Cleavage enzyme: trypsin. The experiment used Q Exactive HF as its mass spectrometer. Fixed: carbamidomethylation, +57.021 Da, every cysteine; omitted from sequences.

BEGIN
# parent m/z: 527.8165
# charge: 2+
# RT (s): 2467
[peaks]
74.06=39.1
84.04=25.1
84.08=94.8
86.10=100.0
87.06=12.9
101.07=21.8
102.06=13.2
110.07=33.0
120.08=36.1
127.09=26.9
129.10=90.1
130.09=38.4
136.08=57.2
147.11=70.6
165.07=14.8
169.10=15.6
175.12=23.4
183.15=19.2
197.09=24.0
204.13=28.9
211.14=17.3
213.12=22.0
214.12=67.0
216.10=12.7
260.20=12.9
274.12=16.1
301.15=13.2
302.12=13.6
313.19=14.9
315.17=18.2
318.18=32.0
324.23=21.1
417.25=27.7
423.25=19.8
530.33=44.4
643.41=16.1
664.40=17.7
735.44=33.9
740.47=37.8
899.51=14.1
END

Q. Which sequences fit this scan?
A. VNTPILVNGK
ID confidence: 0.99

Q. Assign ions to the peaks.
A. imm. T at 74.06, imm. K-NH3 at 84.08, imm. L/I at 86.10, imm. N at 87.06, y1-H2O at 129.10, y1-NH3 at 130.09, y1 at 147.11, internal PI-CO at 183.15, b2-NH3 at 197.09, y2 at 204.13, internal PI at 211.14, b2 at 214.12, internal NT at 216.10, y3-NH3 at 301.15, b3 at 315.17, y3 at 318.18, internal PIL at 324.23, y4 at 417.25, y5 at 530.33, y6 at 643.41, y7 at 740.47

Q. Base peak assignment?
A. At m/z 86.10: imm. L/I, corresponding to the immonium ion of leucine or isoleucine.

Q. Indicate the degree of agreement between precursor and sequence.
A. Calc. m/z 527.8164, error +0.2 ppm.

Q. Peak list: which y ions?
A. y1, y2, y3, y4, y5, y6 and y7.

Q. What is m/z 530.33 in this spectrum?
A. Ion: y5. m/z: 530.33. Corresponds to the last 5 residues (LVNGK), charge 1+.